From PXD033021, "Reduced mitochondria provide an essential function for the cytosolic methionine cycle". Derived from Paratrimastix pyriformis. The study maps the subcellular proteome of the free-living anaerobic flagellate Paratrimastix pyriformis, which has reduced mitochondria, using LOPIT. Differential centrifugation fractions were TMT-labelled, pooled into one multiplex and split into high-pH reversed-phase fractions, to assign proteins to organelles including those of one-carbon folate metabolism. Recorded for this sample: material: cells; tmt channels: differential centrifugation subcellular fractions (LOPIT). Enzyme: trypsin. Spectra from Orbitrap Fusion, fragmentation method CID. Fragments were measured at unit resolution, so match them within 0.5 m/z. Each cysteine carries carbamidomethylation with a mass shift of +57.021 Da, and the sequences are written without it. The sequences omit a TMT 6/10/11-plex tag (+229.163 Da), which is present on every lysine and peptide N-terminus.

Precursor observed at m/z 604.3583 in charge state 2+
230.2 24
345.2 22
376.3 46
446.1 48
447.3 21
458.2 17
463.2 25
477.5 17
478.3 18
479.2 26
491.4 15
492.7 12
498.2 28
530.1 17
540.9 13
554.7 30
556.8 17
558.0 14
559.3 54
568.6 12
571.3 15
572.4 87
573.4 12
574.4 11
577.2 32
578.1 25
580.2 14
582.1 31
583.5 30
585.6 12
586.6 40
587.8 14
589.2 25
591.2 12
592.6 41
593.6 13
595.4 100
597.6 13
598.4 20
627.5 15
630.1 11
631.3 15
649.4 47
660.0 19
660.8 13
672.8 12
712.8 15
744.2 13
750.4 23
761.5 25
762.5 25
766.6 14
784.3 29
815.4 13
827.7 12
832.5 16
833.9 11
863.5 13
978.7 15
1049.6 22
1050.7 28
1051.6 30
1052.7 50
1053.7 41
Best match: DLTAMAK [0.99]
Modified residues: only the fixed ones | Formula: C47[13C]8H96N10[15N]2O15S | Calculated mass: 1206.7048 Da | Cleavages seen: 5 of 6 | Protein match: Small nuclear ribonucleoprotein Sm D1 (PAPYR_10527, A0ABQ8UAQ5) | Location: 184-190 | Taxon: Paratrimastix pyriformis | Order not fixed by the main ion series: A4-M5
Matched peaks: b1+ at 345.2, y1+ at 376.3, b2+ at 458.2, b3+ at 559.3, precursor-H2O++ at 595.4, y4+ at 649.4, y5+ at 750.4, b5+ at 761.5, b6+ at 832.5, y6+ at 863.5